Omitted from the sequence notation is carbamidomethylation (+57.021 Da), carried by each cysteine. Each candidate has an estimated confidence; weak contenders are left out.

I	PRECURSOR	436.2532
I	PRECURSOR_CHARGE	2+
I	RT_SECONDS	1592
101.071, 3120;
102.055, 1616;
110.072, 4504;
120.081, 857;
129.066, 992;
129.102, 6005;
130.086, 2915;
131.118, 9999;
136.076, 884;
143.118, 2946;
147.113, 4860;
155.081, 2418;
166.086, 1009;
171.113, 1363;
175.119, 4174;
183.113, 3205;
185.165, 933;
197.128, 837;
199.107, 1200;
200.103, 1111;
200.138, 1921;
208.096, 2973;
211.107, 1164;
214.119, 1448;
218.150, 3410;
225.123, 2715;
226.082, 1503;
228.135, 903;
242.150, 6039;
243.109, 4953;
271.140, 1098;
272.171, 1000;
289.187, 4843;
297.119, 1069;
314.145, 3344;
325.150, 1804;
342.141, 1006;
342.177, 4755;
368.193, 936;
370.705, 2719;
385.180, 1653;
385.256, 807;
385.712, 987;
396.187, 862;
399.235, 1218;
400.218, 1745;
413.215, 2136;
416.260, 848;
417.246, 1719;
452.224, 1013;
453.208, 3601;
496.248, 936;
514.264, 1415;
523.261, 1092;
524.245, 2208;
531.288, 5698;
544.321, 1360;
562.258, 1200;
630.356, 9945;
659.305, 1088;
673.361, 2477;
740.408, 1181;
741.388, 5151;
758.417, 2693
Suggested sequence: IQVNQAAK
How sure: 99%
Competing matches: none
Modified residues: none
Molecular formula: C37H66N12O12
Calculated monoisotopic mass: 870.4923 Da
Bonds covered: 7 of 7
Termini: one end was not made by the enzyme
Fragment assignments: y1 (147.113); y2 (218.150); y3 (289.187); y4 (417.246); y5 (531.288); y6 (630.356); y7 (758.417); b2 (242.150); y1-H2O (129.102); y1-NH3 (130.086); y2-H2O (200.138); y4-H2O (399.235); y4-NH3 (400.218); y5-NH3 (514.264); y7-NH3 (741.388); b2-NH3 (225.123); internal-QAA (271.140); internal-NQA (314.145); internal-QVN (342.177); internal-NQAA (385.180); internal-VNQA (413.215); Imm-Q (101.071)

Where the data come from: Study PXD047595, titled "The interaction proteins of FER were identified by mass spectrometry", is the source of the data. The sample analysed here came from Arabidopsis thaliana. Immunoprecipitation-mass spectrometry was used to identify proteins interacting with the receptor-like kinase FERONIA in Arabidopsis, using FER-GFP transgenic plants. A control pull-down was compared with FER-GFP pull-downs at 0 h and 6 h. Conditions of this sample: genotype: FER-GFP transgenic; treatment: FER-GFP pull-down. Proteins were cut into peptides with trypsin. Which instrument and fragmentation? Q Exactive Plus and HCD.